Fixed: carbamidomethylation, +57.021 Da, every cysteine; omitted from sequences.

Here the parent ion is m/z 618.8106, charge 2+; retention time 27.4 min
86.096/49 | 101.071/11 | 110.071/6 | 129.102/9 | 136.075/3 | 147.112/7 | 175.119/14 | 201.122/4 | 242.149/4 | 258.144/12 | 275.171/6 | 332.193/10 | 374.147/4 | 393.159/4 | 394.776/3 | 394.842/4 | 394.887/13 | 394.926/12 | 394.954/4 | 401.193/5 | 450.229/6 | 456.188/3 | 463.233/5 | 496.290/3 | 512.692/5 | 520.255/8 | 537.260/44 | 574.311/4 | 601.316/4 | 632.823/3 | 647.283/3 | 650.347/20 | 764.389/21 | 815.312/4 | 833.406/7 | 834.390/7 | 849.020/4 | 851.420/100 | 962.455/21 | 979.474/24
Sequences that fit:
* SGLQSNISSSTR (prob. 0.99)
Molecular formula: C48H85N17O21; Theoretical neutral mass: 1235.6106 Da; Mass error: -3.2 ppm; Matched intensity: 71%; Cleavages seen: 7 of 11; Source protein: Golgi SNAP receptor complex member 1 (G4VTW5); Order taken from the database: S1-L3, S9-T11
Annotation: 851.420 [y8], 86.096 [immonium L/I], 537.260 [y5], 979.474 [y9], 962.455 [y9-NH3], 764.389 [y7], 650.347 [y6], 175.119 [y1], 258.144 [b3], 101.071 [immonium Q], 833.406 [y8-H2O], 834.390 [y8-NH3], 450.229 [y4], 242.149 [int. LQ], 201.122 [int. IS]

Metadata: The sample originates from Schistosoma mansoni. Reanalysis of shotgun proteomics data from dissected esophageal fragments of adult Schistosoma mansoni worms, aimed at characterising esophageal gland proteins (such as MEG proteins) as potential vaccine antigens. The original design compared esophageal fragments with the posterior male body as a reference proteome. Recorded for this sample: material: esophageal fragment of adult worm; time: adult, 45 days after mouse infection. Enzymatic digestion was performed using trypsin. These spectra were measured on Q Exactive HF.